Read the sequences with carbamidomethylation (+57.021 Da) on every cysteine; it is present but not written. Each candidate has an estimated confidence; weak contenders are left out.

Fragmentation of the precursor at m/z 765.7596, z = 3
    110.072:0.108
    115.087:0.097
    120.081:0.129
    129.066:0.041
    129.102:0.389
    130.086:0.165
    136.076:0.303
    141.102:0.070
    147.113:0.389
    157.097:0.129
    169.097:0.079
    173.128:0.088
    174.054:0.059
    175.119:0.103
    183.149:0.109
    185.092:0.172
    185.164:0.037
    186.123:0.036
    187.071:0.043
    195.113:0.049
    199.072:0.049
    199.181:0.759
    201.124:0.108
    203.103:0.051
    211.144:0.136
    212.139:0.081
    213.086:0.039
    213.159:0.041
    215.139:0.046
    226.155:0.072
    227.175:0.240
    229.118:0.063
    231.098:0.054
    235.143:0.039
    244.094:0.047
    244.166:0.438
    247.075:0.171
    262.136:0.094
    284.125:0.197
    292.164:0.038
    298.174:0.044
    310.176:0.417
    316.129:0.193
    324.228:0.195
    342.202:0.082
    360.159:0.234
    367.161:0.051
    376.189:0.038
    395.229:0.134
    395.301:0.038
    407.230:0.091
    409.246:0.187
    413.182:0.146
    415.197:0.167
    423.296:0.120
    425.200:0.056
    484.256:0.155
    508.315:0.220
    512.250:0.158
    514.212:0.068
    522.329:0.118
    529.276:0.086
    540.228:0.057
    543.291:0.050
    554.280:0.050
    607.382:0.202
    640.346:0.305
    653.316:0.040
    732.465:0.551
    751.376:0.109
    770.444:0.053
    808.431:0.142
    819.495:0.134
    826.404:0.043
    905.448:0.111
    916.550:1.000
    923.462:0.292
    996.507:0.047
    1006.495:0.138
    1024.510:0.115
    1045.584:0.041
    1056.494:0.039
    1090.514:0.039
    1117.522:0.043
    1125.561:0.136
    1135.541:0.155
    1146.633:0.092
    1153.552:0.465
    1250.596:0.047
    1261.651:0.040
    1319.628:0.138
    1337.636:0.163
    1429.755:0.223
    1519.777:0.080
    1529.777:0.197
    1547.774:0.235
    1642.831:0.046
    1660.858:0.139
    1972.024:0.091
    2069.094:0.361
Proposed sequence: LLPPW(diox)VKPADTEPSPLLVYK (0.85)
Mods: dioxidation on W5
Cleavages seen: 13 of 19
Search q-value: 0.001
Neutral mass: 2294.257 Da
Stretches of unproven order: P4-K7, P8-D10
Ions assigned: 147.11 is y1, 310.18 is y2, 409.25 is y3, 522.33 is y4, 732.47 is y6, 819.50 is y7, 916.55 is y8, 1045.58 is y9, 1146.63 is y10, 1429.76 is y13, 2069.09 is y18, 227.18 is b2, 324.23 is b3, 1660.86 is b15, 129.10 is y1-H2O, 130.09 is y1-NH3, 292.16 is y2-H2O, 199.18 is a2, 284.13 is internal PAD, 298.17 is internal SPL, 395.23 is internal PSPL, 413.18 is internal PPW(diox), 415.20 is internal PW(diox)V, 423.30 is internal PLLV, 508.32 is internal PSPLL, 512.25 is internal PPW(diox)V, 514.21 is internal PADTE, 543.29 is internal PW(diox)VK, 607.38 is internal PSPLLV, 640.35 is internal PPW(diox)VK, 136.08 is imm(Y)

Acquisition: Species listed for the study: Spodoptera frugiperda and Trichoplusia ni. Protease for the digest: trypsin. Note that fragments of known charge are reported as if singly charged.